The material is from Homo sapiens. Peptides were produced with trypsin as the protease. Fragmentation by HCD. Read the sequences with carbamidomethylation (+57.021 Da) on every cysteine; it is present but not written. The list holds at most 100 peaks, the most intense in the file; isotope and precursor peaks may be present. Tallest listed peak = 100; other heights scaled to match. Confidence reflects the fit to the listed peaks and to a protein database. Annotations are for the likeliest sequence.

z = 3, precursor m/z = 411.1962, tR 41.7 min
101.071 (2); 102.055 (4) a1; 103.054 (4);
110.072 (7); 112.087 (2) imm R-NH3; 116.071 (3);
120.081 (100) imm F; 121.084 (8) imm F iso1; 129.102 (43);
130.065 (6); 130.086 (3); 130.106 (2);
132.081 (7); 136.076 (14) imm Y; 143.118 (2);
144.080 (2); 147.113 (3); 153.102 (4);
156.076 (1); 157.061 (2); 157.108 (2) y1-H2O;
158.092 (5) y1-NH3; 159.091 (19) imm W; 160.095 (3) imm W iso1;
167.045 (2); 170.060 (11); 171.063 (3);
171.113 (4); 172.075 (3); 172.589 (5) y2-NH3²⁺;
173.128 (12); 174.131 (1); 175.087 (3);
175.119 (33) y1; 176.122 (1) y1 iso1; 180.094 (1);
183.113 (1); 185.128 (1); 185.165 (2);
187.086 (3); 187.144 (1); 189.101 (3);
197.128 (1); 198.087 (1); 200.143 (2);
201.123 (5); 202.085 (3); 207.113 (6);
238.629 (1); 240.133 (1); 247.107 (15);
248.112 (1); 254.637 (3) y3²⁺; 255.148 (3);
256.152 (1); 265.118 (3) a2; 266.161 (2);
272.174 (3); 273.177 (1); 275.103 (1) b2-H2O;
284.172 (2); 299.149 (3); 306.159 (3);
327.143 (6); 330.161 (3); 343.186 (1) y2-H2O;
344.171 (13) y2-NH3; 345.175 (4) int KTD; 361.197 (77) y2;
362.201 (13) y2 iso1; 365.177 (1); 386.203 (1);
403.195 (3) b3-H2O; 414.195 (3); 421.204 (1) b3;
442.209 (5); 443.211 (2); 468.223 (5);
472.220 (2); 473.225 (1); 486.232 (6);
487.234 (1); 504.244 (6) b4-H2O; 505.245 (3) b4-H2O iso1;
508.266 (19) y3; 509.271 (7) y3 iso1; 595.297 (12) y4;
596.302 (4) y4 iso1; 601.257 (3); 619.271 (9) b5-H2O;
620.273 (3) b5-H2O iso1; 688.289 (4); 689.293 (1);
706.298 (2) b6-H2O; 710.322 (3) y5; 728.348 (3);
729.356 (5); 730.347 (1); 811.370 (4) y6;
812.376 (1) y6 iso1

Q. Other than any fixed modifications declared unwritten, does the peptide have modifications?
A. No modification to report.

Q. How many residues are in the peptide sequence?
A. Its length is 9 residues.

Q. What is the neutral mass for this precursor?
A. It comes to 1230.567 Da, via (m/z − 1.00728) × 3.

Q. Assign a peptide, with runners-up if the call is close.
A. EYKTDSFWR
Match probability: 0.99
Other contenders: none found